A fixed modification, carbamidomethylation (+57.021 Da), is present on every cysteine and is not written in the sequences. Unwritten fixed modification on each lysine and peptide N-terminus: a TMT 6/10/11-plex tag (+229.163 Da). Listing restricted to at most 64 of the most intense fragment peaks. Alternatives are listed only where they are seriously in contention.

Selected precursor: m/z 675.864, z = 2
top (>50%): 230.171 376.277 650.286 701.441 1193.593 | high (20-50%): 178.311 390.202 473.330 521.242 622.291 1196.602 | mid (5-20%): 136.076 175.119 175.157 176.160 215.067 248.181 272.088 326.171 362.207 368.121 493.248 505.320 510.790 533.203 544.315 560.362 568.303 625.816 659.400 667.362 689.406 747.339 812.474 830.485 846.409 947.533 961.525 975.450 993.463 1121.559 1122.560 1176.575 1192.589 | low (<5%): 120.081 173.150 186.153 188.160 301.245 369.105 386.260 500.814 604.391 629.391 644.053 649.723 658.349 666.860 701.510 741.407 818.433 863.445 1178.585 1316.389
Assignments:
230.171  cleaved tag
326.171  internal-EPV
362.207  a1
376.277  y1
390.202  b1
493.248  a2
505.320  y2
521.242  b2
604.391  y3
622.291  a3
650.286  b3
666.860  precursor-H2O 2+
701.441  y4
747.339  b4
812.474  y5-H2O
830.485  y5
846.409  b5
961.525  y6
975.450  b6
Possible sequences:
#1 CMEPVEK (0.99)
Mods: only the fixed ones
Elemental formula: C52[13C]8H101N11[15N]2O17S2
Cleavages seen: 6 of 6
Neutral mass: 1349.713 Da

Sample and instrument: The sample is from Arabidopsis thaliana. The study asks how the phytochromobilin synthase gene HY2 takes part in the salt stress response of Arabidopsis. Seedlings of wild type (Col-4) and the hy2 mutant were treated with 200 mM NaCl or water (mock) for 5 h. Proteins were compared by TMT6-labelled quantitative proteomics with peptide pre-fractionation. Conditions of this sample: strain: Col-4; material: seedlings; genotype: wild type; medium: half-strength Murashige and Skoog, 1% sucrose, agar; fraction: 5. Digestion: trypsin. Tandem mass spectra were obtained on Orbitrap Fusion Lumos by means of HCD fragmentation.